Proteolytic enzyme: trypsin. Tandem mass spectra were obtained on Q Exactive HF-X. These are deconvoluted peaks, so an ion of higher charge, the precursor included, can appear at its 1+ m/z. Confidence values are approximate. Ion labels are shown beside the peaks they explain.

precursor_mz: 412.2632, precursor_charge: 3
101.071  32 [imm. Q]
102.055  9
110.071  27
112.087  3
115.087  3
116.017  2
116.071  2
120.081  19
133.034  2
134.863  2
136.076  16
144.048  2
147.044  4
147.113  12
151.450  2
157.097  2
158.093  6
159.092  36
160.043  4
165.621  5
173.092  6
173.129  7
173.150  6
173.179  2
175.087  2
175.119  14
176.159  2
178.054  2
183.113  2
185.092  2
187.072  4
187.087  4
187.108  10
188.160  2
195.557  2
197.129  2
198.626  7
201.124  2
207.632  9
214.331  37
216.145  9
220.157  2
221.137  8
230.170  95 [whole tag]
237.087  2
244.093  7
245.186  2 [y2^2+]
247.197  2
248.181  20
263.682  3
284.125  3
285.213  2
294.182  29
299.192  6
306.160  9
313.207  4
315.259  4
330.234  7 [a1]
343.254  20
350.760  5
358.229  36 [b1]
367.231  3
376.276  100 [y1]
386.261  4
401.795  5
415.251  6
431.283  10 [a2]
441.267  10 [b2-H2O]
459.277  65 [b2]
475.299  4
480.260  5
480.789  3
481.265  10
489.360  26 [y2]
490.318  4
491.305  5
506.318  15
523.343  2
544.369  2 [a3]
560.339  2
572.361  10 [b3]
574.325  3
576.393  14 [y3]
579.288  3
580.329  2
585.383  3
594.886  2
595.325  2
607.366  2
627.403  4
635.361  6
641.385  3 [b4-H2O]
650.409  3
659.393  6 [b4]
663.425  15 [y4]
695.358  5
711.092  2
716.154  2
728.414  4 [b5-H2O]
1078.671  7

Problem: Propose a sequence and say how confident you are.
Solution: (tmt)-QTLSSLK(tmt), probability 99%

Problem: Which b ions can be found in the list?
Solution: b1, b2, b3 and b4.

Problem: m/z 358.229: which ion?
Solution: Peak at m/z 358.229, assigned b1: the first residue (Q), charge 1+.

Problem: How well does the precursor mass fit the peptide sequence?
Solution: The error is -1.7 ppm relative to the theoretical m/z of 412.2639.

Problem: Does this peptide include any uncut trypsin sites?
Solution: Zero missed sites.